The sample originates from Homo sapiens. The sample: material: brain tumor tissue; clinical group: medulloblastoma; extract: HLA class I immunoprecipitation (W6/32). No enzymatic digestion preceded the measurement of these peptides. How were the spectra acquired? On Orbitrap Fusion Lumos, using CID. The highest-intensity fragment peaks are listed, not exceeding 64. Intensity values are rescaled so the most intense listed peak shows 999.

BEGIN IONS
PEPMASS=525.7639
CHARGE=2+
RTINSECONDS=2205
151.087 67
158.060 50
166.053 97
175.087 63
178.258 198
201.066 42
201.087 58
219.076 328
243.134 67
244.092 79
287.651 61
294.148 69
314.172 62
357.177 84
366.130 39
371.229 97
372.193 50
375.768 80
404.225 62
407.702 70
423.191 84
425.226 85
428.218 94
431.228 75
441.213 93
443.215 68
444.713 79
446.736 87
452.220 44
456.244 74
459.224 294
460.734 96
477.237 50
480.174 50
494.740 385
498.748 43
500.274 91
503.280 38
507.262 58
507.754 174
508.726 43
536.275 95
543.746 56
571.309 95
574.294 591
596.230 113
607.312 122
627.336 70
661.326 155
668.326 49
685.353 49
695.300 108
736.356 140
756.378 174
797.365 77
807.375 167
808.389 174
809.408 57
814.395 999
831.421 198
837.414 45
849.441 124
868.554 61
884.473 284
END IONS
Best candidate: ELFSPGGSTR (90%)
Modified residues: none | Chemical formula: C45H71N13O16 | Calculated monoisotopic mass: 1049.5142 Da | From protein: Protein patched homolog 2 (PTCH2, Q9Y6C5) | Position in protein: 634-643 | Taxon: Homo sapiens | Residues the ladder does not order: E1-L2, G6-R10
Peak identities: 574.294 = b(5), 459.224 = b(4)-H2O, 808.389 = y(8), 661.326 = y(7), 243.134 = b(2), 287.651 = y(6) 2+, 372.193 = b(3)-H2O, 477.237 = b(4)
Likely interfering peptide: AEIEALEKM[Oxidation]/2 at m/z 525.26, with 166.053 = y(1), 201.087 = b(2), 294.148 = y(2), 314.172 = b(3), 423.191 = y(3), 443.215 = b(4), 536.275 = y(4), 607.312 = y(5), 627.336 = b(6), 736.356 = y(6), 756.378 = b(7), 849.441 = y(7), 884.473 = b(8)